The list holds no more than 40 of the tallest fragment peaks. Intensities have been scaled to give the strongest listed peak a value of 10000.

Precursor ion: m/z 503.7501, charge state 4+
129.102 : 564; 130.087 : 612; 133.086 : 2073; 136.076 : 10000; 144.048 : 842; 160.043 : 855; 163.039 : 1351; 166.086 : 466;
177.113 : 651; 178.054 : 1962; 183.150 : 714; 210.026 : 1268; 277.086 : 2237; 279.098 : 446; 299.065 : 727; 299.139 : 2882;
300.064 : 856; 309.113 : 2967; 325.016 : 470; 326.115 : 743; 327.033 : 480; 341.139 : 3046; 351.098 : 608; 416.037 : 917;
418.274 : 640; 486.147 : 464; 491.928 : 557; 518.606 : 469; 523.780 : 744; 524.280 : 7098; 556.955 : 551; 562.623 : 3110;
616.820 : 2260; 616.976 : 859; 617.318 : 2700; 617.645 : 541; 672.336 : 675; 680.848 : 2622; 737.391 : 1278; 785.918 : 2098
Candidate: YYDPLQWKSSHFERR
Assignment confidence: 0.99
Monoisotopic mass: 2010.9700 Da; Explained intensity: 58%; Bond coverage: 7 of 14; Protein: Secretogranin-1 (CHGB, P05060); Order not fixed by the main ion series: K8-R15
Peaks accounted for: 523.78: y8(2+), 616.82: y9(2+), 680.85: y10(2+), 737.39: y11(2+), 491.93: y11(3+), 785.92: y12(2+), 524.28: y12(3+), 562.62: y13(3+), 616.98: y14(3+), 672.34: y10-NH3(2+), 299.14: a2, 279.10: YD internal, 136.08: immonium Y, 617.32: y9(2+)+i

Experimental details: organism=Homo sapiens. Conditions of this sample: genotype: CPE knockout. Prep note: protease digestion skipped. Measurements were performed with Orbitrap Exploris 480 as the instrument.